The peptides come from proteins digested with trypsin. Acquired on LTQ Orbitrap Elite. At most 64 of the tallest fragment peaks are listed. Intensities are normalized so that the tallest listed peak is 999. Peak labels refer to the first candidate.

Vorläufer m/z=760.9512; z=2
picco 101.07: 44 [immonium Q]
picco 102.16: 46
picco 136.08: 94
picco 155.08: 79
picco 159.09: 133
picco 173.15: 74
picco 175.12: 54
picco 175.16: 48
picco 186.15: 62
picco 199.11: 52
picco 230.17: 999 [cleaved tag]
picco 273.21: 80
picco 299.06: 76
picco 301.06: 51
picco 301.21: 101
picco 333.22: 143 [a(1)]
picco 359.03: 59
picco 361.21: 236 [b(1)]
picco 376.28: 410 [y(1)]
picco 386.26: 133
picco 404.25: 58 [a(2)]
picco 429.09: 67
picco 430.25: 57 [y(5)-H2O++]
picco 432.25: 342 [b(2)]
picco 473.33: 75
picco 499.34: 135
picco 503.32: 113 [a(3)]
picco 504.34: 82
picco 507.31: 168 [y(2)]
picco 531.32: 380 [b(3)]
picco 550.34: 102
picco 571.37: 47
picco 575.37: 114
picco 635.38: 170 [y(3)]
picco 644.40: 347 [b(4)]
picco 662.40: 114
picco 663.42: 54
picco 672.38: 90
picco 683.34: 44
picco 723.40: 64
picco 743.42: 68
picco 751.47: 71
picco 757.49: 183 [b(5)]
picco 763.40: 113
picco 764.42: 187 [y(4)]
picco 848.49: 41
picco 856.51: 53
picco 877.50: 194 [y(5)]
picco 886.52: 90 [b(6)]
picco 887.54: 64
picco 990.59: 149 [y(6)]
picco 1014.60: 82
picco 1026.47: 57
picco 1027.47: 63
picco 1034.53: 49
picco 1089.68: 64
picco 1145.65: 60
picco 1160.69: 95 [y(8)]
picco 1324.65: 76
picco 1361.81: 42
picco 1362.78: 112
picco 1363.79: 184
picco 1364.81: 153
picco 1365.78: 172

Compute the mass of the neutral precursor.
By the relation M = (m/z − 1.00728) × 2, M is 1519.888 Da.

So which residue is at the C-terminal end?
It is lysine (K).

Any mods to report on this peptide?
Yes, a TMT 6/10/11-plex tag on the N-terminus and a TMT 6/10/11-plex tag on K9.

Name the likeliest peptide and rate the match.
[TMT6plex]-MAVLLEQMK[TMT6plex] (very high)